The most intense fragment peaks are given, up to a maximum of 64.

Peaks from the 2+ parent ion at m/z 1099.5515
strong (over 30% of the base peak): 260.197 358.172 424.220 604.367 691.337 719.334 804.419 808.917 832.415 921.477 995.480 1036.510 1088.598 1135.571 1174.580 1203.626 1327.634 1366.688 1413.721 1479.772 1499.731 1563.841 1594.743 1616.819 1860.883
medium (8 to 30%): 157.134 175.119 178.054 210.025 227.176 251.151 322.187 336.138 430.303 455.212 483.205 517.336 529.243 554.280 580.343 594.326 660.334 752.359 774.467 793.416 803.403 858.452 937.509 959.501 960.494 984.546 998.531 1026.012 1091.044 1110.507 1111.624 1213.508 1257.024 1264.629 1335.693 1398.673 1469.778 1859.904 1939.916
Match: MFGFVHLYN(deam)GQEAVSSGIIK [99%]
Modifications: deamidation on N9
Molecular formula: C101H152N24O29S
Calculated monoisotopic mass: 2197.0878 Da
Precursor mass error: +0.3 ppm
Protein: Pyruvate dehydrogenase E1 component subunit alpha (pdhA, P74490)
Species: Synechocystis sp.
Order not fixed by the main ion series: M1-F2, G10-E12, A13-V14, G17-I18, I19-K20
What each peak is:
227.176: internal II
251.151: internal HL
260.197: y(2)+
336.138: b(3)+
430.303: y(4)+
455.212: a(4)+
483.205: b(4)+
517.336: y(5)+
529.243: internal HLYN(deam)
604.367: y(6)+
691.337: a(6)+
719.334: b(6)+
774.467: y(8)+
804.419: a(7)+
808.917: y(15)++
832.415: b(7)+
858.452: y(16)++
960.494: y(18)++
995.480: b(8)+
1088.598: y(11)+
1091.044: prec-NH3++
1110.507: b(9)+
1203.626: y(12)+
1366.688: y(13)+
1479.772: y(14)+
1594.743: b(14)+
1616.819: y(15)+

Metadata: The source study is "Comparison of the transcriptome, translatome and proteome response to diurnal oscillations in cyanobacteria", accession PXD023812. The sample was obtained from Synechocystis sp. PCC 6803 substr. GT-I. Experimental condition: strain: PCC 6803 substrain GT-I; material: cells; medium: BG-11; setting: turbidostat photobioreactor, artificial day-night light regime, 7% CO2. Peptides were produced with trypsin as the protease. Fragmentation: HCD; instrument: Q Exactive HF.